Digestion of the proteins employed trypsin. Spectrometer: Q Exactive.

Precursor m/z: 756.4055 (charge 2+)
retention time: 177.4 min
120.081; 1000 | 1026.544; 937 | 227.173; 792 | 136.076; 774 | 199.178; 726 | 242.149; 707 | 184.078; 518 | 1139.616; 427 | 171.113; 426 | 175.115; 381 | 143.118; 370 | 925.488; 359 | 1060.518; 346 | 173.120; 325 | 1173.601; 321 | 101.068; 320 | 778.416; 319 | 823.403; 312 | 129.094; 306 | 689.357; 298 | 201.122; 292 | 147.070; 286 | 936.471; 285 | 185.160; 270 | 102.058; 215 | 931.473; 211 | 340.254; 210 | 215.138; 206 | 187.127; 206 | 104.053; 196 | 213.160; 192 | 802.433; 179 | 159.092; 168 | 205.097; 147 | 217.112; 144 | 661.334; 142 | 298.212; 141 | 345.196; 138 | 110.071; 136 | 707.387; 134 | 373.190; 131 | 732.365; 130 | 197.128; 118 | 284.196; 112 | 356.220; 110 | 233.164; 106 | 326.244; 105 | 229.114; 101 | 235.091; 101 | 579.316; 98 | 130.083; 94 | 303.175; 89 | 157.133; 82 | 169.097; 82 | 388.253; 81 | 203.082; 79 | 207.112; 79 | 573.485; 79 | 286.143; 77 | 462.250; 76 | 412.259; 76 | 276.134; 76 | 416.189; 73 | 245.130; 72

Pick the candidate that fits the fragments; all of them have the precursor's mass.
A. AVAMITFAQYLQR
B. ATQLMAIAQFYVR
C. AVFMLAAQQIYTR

A
Ion matches (b and y): 10 for A, 0 for B and 1 for C.

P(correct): 0.99
Interpreted peaks: 120.08 -> imm. F; 1026.54 -> y8; 136.08 -> imm. Y; 242.15 -> b3; 1139.62 -> y9; 171.11 -> b2; 143.12 -> a2; 925.49 -> y7; 778.42 -> y6; 104.05 -> imm. M; 345.20 -> a4; 707.39 -> y5; 373.19 -> b4; 579.32 -> y4; 303.18 -> y2